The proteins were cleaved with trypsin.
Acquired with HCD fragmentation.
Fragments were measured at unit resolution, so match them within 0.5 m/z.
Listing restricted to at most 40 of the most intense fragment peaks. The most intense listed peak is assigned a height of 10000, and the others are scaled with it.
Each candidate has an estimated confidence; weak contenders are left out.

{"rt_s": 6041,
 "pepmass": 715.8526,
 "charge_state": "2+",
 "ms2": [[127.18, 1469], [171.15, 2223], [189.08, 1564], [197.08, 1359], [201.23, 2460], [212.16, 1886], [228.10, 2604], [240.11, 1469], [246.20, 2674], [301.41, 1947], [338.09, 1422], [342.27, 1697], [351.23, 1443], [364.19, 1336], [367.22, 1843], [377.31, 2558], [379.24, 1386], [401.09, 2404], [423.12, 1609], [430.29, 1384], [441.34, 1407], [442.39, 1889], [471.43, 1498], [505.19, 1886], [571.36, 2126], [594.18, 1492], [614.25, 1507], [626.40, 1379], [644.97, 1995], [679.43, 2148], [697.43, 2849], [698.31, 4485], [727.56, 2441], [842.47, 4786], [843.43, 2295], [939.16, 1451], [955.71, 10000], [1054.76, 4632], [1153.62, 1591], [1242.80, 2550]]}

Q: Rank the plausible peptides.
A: {"STGMVLDFIEYR": "99%"}

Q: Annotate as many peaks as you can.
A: y7 = 955.71, y6 = 842.47, y8 = 1054.76, b3 = 246.20, b3-H2O = 228.10, b4 = 377.31, y10 = 1242.80, y5 = 727.56, y6+i = 843.43, b2-H2O = 171.15, b6-H2O = 571.36, b2 = 189.08, y2 = 338.09

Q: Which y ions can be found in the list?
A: y2, y5, y6, y7, y8 and y10.

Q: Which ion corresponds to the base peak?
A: m/z 955.71 is identified as y7, representing the last 7 residues (LDFIEYR), charge 1+.

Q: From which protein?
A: DNA-directed RNA polymerase subunit beta (rpoB, Q9RVV9), residues 69 to 80.

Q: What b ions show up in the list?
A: b2, b3 and b4.